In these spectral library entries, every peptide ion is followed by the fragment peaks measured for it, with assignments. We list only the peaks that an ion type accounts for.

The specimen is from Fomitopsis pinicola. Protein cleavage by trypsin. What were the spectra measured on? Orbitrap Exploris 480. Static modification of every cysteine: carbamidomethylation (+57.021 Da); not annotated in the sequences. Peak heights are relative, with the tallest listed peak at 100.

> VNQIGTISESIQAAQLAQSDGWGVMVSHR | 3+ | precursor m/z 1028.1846
175.119	19	y1
214.119	35	b2
214.155	14	internal QI-CO
242.150	13	internal QI
243.109	29	internal NQ
314.181	16	a3
325.149	12	b3-NH3
342.177	100	b3
399.207	31	y3
455.262	17	b4
629.320	22	y5
785.414	22	y7
1071.032	16	y20^2
1179.063	21	y22^2
1230.567	25	y11
1306.129	15	y25-NH3^2
1314.641	29	y25^2
1358.628	24	y12
1429.663	45	y13
1542.738	24	y14
1741.847	15	y16
1742.845	19	y16 isotope
1812.879	15	y17
Certainty: 99%

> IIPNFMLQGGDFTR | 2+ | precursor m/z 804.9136
120.081	5	Imm-F
175.118	11	y1
184.108	13	internal PN-CO
199.180	71	a2
212.103	100	internal PN
227.175	22	b2
234.124	5	internal NF-CO
262.119	7	internal NF
359.171	77	internal PNF
393.159	7	internal NFM
423.236	25	y3
490.212	24	internal PNFM
595.285	10	y5
603.295	10	internal PNFML
652.305	73	y6
683.321	8	y12-NH3^2
691.829	31	y12^2
731.355	5	internal PNFMLQ
762.347	8	y7-H2O
763.338	19	y7-NH3
780.363	77	y7
893.447	94	y8
1024.487	67	y9
1171.553	61	y10
1285.598	29	y11
1382.651	88	y12
Certainty: 99%